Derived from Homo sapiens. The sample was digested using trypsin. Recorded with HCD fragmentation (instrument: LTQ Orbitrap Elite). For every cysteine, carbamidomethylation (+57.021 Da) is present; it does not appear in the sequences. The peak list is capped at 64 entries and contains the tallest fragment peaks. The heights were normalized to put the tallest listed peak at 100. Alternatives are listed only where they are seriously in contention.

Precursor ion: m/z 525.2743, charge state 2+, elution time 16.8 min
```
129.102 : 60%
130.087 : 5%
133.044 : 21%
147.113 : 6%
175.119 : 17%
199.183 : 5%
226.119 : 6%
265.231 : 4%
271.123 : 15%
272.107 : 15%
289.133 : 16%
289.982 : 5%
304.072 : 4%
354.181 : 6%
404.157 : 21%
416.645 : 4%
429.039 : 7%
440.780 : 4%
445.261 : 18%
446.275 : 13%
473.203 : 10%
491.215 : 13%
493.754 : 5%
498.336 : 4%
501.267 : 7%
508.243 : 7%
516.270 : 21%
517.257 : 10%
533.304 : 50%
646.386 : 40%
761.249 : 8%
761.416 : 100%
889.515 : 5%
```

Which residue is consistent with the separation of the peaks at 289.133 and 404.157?
Measured gap 115.024 versus residue mass 115.027: a match to aspartate (D).

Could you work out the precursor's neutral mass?
The expression (m/z − 1.00728) × 2 evaluates to 1048.534 Da.

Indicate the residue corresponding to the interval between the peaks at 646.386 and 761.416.
Observed difference: 115.030. Matching residue: aspartate (D). Residue mass: 115.027.

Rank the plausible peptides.
CKDISSALR (confident, 99%)

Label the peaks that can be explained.
133.04 [a1] | 175.12 [y1] | 271.12 [b2-H2O] | 272.11 [b2-NH3] | 289.13 [b2] | 404.16 [b3] | 445.26 [y8++] | 446.28 [y4] | 516.27 [p-H2O++] | 533.30 [y5] | 646.39 [y6] | 761.42 [y7] | 889.52 [y8]

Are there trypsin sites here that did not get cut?
The number of missed sites is 1: after K2.

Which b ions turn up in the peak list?
b2 and b3.

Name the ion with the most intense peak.
For m/z 761.416, the assignment is y7: the last 7 residues (DISSALR), charge 1+.

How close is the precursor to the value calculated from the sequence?
With a calculated m/z of 525.2740, the error comes to +0.5 ppm.